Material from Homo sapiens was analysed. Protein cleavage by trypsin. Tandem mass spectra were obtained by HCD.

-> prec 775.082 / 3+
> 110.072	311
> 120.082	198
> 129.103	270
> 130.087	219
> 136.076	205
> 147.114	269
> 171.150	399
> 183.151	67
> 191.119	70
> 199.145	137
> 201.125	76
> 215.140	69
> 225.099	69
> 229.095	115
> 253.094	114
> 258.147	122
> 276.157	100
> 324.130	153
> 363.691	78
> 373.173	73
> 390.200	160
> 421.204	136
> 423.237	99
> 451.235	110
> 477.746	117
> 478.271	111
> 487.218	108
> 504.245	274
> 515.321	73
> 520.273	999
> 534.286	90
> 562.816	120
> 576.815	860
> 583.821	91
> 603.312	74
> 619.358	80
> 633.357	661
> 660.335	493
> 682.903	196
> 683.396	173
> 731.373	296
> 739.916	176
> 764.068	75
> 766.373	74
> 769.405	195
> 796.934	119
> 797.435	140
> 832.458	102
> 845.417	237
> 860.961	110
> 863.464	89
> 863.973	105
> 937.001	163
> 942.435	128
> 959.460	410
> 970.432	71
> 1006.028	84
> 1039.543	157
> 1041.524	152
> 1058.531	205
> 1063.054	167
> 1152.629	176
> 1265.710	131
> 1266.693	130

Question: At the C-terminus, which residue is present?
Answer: K = lysine.

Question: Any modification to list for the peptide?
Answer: No, nothing to report.

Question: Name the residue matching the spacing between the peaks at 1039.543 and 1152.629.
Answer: Subtraction gives 113.086, which matches the residue mass of leucine or isoleucine (L/I) (113.084).

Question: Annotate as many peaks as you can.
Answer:
- 147.114: y(1) +K
- 276.157: y(2) +E
- 390.200: y(3) +N
- 504.245: y(4) +N
- 603.312: y(5) +V
- 660.335: y(6) +G
- 731.373: y(7) +A
- 845.417: y(8) +N
- 959.460: y(9) +N
- 1058.531: y(10) +V
- 863.464: y(16)^2
- 937.001: y(17)^2 +F
- 1063.054: y(19)^2 +DH
- 199.145: b(2) +VV
- 451.235: b(4) +DH
- 1039.543: b(9)
- 520.273: b(9)^2
- 1152.629: b(10) +I
- 576.815: b(10)^2
- 1265.710: b(11) +L
- 633.357: b(11)^2
- 739.916: b(13)^2 +VN
- 796.934: b(14)^2 +N
- 832.458: b(15)^2 +A
- 860.961: b(16)^2 +G
- 129.103: y(1)-18
- 130.087: y(1)-17
- 258.147: y(2)-18
- 373.173: y(3)-17
- 487.218: y(4)-17
- 942.435: y(9)-17
- 1266.693: y(12)-18
- 171.150: a(2)
- 423.237: a(4)
- 769.405: prec-17^3
- 225.099: DH-28 internal
- 229.095: NN internal
- 253.094: DH internal
- 110.072: imm. H
- 120.082: imm. F
- 797.435: b(14)^2 13C
- 863.973: y(16)^2 13C

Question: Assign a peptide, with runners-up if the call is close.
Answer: VVDHFGRLDILVNNAGVNNEK
How sure: very high
Competing matches: nothing close